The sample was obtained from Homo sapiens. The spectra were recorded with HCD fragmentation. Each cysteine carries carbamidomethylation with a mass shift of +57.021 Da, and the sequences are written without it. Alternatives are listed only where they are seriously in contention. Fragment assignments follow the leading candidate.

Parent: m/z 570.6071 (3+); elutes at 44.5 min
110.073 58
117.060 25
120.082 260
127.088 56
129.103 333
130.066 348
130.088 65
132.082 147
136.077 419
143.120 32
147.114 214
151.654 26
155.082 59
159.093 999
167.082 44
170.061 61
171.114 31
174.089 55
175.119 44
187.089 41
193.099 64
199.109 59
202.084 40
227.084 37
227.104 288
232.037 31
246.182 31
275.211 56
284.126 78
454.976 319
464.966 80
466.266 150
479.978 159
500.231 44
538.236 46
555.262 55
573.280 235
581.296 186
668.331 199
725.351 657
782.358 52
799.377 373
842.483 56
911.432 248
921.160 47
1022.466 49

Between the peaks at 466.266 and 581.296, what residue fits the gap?
Taking the difference yields 115.030, in agreement with asparagine (N) with deamidation, residue mass 115.027.

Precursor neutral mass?
Multiplying (m/z − 1.00728) by 3 gives a neutral mass of 1708.799 Da.

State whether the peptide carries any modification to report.
Yes, list deamidation on N11.

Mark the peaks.
147.11: y1 +K
246.18: y2 +V
466.27: y4 +GY
581.30: y5 +N[+0.9840]
668.33: y6 +S
725.35: y7 +G
911.43: y8 +W
573.28: b5
799.38: b7 +PE
782.36: b14 2+
129.10: y1-H2O
130.09: y1-NH3
1022.47: y9-H2O
127.09: internal-GP-CO
155.08: internal-GP
174.09: internal-NS-CO
199.11: internal-PE-CO
202.08: internal-NS
227.10: internal-PE
284.13: internal-GPE
136.08: imm. Y
159.09: imm. W

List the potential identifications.
KNSWGPEWGSN[+0.9840]GYVK
Confidence: 90%

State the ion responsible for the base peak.
m/z 159.093: imm. W, the immonium ion of tryptophan.